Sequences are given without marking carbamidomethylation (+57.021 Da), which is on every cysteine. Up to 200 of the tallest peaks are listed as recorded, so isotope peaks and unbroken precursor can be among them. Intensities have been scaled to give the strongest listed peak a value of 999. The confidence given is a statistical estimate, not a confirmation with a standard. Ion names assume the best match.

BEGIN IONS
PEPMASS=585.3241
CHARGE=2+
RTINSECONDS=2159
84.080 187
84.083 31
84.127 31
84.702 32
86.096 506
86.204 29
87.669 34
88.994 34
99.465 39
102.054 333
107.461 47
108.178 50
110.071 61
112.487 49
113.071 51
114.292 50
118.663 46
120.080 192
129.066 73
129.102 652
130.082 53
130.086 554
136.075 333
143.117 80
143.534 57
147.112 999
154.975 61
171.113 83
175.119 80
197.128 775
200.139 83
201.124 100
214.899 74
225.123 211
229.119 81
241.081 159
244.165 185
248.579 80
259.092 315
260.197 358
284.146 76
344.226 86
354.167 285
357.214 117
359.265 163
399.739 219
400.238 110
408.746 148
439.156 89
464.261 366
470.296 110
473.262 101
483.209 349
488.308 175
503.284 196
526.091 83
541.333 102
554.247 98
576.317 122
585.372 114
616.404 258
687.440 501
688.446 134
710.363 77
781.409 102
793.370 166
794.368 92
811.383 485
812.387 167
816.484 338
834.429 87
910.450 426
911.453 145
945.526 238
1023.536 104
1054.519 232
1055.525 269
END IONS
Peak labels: 147.112 [y_1 +K]; 260.197 [y_2 +L]; 359.265 [y_3 +V]; 488.308 [y_4 +E]; 616.404 [y_5 +K]; 687.440 [y_6 +A]; 344.226 [y_6^2]; 816.484 [y_7 +E]; 408.746 [y_7^2]; 945.526 [y_8 +E]; 473.262 [y_8^2]; 225.123 [b_2 +[-18.0106]-EI]; 354.167 [b_3 +E]; 483.209 [b_4 +E]; 554.247 [b_5 +A]; 811.383 [b_7 +KE]; 910.450 [b_8 +V]; 1023.536 [b_9 +L]; 129.102 [y_1-H2O]; 130.086 [y_1-NH3]; 470.296 [y_4-H2O]; 399.739 [y_7-H2O^2]; 464.261 [y_8-H2O^2]; 793.370 [b_7-H2O]; 197.128 [a_2]; 576.317 [precursor-H2O^2]; 200.139 [internal AK]; 201.124 [internal EV-CO]; 229.119 [internal EV]; 241.081 [internal EE-H2O]; 259.092 [internal EE]; 357.214 [internal KEV]; 84.080 [imm K-NH3]; 86.096 [imm L/I]; 102.054 [imm E]; 400.238 [y_7-H2O^2 iso1]; 688.446 [y_6 iso1]; 794.368 [b_7-H2O iso1]; 812.387 [b_7 iso1]; 911.453 [b_8 iso1]
Candidates, best first: {"[-18.0106]-EIEEAKEVLK": "75%"}
Observed mass: 1168.634 Da

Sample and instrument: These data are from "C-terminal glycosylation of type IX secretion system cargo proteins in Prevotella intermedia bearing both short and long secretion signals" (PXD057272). Source species: Prevotella intermedia ATCC 25611 = DSM 20706. Recorded for this sample: strain: ATCC 25611; medium: brain-heart infusion and tryptic soy broth with hemin, vitamin K and cysteine; time: 24 h growth. Protease for the digest: trypsin. Acquired on Orbitrap Fusion Lumos.